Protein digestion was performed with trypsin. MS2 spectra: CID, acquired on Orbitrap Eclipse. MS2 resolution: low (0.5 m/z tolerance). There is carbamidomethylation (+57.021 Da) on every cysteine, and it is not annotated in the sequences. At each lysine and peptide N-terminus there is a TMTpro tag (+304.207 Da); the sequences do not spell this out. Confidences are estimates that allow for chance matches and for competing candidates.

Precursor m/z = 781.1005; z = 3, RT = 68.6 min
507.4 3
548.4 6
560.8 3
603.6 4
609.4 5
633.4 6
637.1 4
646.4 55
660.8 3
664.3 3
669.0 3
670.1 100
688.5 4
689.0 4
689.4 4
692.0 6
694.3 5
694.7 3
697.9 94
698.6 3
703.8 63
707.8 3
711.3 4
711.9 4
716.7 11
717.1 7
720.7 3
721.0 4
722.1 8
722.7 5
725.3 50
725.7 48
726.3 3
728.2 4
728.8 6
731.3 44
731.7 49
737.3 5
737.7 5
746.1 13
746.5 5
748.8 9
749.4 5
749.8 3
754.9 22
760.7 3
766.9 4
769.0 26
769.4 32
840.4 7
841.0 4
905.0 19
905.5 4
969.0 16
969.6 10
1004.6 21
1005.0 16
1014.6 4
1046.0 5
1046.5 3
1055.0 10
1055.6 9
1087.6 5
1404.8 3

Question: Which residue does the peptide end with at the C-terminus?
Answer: Leucine or isoleucine, i.e. L/I.

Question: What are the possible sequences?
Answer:
1. KLYHDALTEEQATTL | firm

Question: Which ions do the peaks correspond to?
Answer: b11 3+ 646.4, b12 3+ 670.1, b13 3+ 703.8, b7-H2O 2+ 716.7, b7 2+ 725.3, y13 2+ 746.1, b9 2+ 840.4, b10 2+ 905.0, b11 2+ 969.0, b12 2+ 1004.6, b13 2+ 1055.0

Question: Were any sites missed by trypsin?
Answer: The peptide has 1, after K1.

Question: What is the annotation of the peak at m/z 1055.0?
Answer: The ion at m/z 1055.0 is b13 2+, corresponding to the first 13 residues (KLYHDALTEEQAT), charge 2+.